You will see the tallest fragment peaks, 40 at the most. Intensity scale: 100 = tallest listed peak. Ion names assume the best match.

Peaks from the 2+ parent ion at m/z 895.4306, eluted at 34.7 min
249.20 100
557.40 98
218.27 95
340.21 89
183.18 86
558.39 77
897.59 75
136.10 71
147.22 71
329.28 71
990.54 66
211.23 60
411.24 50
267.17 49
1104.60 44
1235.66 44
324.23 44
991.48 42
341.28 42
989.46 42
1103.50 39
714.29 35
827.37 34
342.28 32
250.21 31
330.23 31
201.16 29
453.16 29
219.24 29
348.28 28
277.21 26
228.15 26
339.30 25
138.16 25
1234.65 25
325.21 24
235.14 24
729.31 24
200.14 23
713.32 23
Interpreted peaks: y1 +K = 147.22 | y2 +A = 218.27 | y5 +PLE = 557.40 | b2 +YI = 277.21 | b6 = 729.31 | b8 +ME = 989.46 | y2-18 = 200.14 | y2-17 = 201.16 | a2 = 249.20
Best hit: YIGEHEMEIMPLEAK (fairly confident)
PTMs: none | Molecular formula: C79H124N18O25S2 | Mass error: +2.2 ppm | From protein: Larval-specific very high density lipoprotein precursor (726182, A0A7M6UWP8) | Organism: Apis mellifera | Measured neutral mass: 1788.847 Da | Peptide ends: one end was not made by the enzyme | Residues the ladder does not order: Y1-I2, G3-E6, M7-E8, I9-M10, P11-E13

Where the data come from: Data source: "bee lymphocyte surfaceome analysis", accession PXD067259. This sample is of Apis mellifera origin. The study maps the cell surface proteome (surfaceome) of honey bee hemocytes to catalogue proteins that mediate immune cell interactions. Hemocytes were shaved with trypsin to release surface peptides, which were analysed by shotgun proteomics alongside transcriptomics. Experimental condition: material: hemocytes; extract: cell-surface tryptic shaving peptides. Protease for the digest: trypsin. The peptide ions were fragmented by HCD; the mass spectrometer was Orbitrap Exploris 240. The fragment scans are low resolution (about ±0.5 m/z).